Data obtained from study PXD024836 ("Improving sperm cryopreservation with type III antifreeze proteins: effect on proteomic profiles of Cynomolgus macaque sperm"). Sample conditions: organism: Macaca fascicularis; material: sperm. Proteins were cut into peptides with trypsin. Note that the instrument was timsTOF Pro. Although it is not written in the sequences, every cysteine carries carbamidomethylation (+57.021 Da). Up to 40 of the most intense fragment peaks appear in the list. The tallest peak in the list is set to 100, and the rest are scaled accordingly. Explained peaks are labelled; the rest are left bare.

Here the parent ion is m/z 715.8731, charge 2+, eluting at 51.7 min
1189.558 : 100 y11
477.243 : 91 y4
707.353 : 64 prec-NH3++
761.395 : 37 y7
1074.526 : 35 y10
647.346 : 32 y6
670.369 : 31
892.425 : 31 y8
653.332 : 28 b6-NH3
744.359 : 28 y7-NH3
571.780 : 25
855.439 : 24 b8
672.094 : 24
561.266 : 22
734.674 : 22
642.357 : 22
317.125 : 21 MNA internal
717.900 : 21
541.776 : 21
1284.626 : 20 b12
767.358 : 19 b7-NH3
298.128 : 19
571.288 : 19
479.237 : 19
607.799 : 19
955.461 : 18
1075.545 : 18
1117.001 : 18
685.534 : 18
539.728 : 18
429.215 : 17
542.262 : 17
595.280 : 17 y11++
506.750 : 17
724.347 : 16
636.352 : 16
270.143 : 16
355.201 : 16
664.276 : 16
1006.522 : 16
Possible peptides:
1. KIDS[Dehydrated]LMNAVGCLK - 85%
Modified residues: dehydration on S4
Elemental formula: C61H107N17O18S2
Error: -7.3 ppm
Order not shown by the fragments: K1-I2, S4-L5, G10-L12